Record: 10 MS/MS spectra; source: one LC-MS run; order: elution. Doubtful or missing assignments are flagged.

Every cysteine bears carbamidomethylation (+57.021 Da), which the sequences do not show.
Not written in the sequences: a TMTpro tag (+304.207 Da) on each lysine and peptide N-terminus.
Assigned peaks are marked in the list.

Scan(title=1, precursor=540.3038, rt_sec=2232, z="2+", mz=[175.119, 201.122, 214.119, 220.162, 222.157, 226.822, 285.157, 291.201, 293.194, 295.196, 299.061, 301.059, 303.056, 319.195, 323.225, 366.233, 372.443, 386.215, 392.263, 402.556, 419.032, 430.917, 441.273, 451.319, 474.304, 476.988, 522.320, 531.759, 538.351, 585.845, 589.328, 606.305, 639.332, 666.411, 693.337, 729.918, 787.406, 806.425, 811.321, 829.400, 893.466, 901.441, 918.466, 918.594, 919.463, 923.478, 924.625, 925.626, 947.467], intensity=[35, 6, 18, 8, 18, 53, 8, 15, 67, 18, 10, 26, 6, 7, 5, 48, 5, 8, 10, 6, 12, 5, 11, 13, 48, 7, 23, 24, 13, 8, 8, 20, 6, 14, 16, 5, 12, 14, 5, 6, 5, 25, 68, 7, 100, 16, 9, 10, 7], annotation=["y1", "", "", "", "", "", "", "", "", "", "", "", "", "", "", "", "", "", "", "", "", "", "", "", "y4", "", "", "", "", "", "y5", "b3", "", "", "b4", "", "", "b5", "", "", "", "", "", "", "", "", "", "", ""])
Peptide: GEDSIVR 0.80

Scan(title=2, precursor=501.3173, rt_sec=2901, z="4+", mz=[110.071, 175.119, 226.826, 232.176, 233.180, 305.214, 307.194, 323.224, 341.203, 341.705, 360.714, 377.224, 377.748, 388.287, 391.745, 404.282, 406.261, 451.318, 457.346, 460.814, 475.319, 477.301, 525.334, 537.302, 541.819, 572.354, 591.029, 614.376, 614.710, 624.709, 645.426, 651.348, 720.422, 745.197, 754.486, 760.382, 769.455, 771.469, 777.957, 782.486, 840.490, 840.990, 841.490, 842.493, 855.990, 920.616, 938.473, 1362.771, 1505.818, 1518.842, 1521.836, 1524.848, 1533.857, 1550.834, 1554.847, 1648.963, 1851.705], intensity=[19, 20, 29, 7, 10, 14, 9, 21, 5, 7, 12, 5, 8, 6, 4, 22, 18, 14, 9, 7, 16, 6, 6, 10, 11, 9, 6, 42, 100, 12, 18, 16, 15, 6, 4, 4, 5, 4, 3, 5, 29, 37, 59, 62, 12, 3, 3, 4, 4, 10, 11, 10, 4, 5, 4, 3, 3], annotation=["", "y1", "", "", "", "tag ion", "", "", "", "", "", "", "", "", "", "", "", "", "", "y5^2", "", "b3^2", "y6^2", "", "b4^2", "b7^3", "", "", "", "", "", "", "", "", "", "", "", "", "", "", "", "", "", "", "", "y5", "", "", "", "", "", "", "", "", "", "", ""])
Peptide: SKEELSKIR 0.90

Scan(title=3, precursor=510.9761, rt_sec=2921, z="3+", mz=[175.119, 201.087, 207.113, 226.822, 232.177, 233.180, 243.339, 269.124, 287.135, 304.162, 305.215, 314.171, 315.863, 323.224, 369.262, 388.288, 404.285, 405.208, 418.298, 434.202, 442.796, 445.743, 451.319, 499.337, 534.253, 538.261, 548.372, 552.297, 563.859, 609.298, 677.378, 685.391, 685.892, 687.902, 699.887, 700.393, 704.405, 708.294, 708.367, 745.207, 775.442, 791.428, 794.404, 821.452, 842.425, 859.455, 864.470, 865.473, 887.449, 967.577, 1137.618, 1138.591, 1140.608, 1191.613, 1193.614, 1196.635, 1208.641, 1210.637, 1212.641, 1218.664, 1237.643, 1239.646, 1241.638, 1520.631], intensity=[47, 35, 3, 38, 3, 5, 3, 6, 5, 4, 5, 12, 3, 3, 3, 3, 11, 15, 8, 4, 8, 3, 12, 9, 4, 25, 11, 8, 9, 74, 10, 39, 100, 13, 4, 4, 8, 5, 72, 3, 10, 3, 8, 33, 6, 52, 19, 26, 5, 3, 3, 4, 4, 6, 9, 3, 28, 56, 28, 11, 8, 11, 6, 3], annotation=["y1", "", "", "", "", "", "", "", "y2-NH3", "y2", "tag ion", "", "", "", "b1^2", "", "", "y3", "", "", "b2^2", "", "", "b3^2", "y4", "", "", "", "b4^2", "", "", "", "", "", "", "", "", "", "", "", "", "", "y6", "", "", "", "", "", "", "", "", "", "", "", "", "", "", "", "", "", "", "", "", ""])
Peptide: KFIETER 0.90

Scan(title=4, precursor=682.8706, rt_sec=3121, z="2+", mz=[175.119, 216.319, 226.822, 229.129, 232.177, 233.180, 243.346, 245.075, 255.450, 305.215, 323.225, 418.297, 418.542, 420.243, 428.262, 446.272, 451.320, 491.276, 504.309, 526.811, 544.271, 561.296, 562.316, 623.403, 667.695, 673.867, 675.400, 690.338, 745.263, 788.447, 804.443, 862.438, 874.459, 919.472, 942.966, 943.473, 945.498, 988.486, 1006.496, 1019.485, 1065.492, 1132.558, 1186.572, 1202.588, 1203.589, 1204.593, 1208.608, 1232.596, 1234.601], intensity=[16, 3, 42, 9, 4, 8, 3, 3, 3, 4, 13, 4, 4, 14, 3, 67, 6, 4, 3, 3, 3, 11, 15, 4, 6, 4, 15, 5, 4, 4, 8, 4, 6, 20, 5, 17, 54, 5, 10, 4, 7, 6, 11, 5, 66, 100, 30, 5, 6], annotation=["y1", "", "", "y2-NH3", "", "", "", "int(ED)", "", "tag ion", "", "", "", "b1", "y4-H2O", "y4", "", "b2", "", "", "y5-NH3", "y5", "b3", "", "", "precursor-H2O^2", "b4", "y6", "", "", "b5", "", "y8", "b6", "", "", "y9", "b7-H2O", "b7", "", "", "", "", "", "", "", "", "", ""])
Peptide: DAALEDSIAR 0.99

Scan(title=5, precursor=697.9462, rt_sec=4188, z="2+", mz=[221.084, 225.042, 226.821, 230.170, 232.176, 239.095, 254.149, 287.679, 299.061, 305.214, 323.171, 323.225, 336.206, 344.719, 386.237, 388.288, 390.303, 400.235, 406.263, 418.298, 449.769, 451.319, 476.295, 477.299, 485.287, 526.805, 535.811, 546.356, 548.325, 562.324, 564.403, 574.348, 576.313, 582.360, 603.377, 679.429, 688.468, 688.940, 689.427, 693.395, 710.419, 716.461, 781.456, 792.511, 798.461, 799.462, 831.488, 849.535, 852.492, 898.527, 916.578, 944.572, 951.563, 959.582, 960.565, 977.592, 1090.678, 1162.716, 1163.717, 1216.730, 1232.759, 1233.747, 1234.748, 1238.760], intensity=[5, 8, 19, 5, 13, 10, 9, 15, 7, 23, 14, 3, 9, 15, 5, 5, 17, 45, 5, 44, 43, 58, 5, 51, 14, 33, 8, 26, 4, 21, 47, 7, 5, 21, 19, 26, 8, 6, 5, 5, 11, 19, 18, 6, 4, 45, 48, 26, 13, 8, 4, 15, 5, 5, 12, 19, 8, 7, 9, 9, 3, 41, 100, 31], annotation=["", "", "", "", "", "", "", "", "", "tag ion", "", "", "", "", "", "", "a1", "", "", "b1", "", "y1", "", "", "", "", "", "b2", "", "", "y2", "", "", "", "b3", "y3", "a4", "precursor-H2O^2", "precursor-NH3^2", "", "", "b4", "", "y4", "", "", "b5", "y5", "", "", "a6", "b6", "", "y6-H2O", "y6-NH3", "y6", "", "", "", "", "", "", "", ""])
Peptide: LQGIDLK 0.90 / LQGLDLK 0.05
The sequence fits with Ile and with Leu.
Looks chimeric with: TAPPQVATAVAAQMK, charge 3, m/z 698.07; its peaks: b2 477.30, b3 574.35, y2 582.36, y3 710.42, y4 781.46, b5 799.46, y5 852.49, b6 898.53, y6 951.56

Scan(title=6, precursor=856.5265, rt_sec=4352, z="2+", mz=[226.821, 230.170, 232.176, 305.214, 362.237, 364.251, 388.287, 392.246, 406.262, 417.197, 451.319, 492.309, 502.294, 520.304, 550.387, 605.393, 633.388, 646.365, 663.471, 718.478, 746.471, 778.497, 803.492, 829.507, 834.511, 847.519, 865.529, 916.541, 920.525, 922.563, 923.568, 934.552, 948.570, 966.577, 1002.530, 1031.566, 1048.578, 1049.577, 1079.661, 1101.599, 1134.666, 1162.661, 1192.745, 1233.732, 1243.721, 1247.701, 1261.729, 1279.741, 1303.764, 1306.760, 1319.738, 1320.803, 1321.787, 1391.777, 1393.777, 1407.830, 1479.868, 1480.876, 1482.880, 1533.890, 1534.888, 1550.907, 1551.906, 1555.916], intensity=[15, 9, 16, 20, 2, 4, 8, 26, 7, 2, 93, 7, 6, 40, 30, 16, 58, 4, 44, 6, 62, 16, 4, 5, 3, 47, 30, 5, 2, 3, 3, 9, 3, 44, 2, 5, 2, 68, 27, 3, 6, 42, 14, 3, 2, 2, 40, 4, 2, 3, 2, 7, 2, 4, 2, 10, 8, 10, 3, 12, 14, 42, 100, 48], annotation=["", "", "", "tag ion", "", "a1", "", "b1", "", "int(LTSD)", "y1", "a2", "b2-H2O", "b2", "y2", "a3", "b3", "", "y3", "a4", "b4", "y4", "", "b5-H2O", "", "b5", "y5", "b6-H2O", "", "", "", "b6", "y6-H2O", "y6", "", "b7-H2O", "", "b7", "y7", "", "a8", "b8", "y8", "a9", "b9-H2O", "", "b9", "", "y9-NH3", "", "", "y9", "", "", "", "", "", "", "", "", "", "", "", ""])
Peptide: SQLLTSDLVK 0.99

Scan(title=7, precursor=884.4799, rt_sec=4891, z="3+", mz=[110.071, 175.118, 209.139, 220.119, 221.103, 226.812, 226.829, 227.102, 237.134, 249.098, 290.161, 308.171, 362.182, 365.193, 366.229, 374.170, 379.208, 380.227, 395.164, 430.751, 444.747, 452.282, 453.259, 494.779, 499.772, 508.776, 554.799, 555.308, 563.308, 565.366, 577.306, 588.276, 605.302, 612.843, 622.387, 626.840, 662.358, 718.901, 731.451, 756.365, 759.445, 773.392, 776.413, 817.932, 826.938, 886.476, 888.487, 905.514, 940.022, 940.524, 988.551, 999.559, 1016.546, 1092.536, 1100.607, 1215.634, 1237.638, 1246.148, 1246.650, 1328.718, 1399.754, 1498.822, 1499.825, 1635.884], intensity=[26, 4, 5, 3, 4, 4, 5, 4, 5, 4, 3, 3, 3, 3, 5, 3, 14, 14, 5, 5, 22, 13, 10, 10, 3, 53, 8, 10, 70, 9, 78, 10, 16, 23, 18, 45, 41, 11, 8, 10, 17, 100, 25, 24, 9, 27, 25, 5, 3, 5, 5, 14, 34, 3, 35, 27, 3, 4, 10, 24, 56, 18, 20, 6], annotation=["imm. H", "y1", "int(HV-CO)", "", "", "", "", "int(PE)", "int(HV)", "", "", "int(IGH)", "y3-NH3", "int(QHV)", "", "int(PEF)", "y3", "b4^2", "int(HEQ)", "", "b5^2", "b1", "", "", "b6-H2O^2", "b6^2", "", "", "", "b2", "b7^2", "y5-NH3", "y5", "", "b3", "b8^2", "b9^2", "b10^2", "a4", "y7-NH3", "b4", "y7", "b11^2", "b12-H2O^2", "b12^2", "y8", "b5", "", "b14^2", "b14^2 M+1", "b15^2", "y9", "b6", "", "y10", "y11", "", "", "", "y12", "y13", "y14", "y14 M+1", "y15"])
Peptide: FIGHEQHVALDTLLPAPEFGR 0.99

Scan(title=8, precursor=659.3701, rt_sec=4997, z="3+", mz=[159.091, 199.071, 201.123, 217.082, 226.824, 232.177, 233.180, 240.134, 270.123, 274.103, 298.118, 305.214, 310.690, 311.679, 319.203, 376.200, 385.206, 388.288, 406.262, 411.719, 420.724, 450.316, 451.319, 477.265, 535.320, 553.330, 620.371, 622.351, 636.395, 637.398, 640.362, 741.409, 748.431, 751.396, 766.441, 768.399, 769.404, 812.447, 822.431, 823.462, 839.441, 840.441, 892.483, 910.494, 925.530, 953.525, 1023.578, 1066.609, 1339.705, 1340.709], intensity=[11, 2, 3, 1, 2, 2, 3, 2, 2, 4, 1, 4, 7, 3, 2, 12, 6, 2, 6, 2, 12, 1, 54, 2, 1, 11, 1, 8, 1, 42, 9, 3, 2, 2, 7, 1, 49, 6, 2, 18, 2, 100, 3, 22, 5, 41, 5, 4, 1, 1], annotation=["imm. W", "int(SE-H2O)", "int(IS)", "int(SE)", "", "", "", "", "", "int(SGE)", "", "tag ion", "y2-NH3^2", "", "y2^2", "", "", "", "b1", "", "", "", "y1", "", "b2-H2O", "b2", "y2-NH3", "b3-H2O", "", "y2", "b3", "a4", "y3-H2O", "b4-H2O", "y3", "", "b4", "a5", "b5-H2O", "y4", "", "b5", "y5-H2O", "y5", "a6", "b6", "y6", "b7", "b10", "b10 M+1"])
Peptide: TFSEAIISGEWK 0.99

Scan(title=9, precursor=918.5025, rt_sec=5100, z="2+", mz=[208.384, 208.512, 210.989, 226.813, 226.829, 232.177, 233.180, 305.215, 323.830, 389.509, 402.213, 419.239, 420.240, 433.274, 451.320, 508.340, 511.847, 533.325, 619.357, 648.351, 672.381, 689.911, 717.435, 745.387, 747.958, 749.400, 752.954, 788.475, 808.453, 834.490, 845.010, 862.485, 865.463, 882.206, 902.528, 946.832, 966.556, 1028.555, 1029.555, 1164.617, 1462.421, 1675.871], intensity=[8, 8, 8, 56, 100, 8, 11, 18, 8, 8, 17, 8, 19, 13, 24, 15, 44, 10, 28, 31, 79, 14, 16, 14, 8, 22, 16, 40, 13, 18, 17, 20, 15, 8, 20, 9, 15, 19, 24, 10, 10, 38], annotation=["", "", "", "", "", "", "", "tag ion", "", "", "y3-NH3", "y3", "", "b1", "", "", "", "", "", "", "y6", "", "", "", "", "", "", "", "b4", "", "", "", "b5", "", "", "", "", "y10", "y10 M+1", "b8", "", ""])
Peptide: QFLDGIADGPVPFR 0.90

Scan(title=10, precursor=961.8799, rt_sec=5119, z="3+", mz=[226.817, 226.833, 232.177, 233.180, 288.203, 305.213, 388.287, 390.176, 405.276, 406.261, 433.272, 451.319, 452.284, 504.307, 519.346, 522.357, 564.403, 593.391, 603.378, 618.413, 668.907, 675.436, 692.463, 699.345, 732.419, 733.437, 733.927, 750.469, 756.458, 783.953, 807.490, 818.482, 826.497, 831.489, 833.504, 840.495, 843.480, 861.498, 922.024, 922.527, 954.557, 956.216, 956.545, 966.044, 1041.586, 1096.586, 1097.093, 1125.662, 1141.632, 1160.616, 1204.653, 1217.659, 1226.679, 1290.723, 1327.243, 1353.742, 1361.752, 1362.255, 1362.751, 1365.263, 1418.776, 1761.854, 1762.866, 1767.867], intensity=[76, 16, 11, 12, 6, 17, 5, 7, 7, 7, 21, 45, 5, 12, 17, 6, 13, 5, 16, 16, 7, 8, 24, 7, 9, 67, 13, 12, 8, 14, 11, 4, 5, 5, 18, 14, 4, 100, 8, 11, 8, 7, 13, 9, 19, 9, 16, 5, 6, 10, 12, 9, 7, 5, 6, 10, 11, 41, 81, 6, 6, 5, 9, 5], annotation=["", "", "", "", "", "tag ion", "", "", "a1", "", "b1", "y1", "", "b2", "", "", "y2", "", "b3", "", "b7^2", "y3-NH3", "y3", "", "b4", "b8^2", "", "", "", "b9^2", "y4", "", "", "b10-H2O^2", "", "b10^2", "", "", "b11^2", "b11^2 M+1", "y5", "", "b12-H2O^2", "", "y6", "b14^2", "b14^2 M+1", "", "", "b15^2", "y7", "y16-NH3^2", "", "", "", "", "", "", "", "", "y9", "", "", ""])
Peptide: QAVETAKETLYSFDQLK 0.99

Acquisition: Protein cleavage by trypsin. Mass spectrometer used: Orbitrap Fusion Lumos.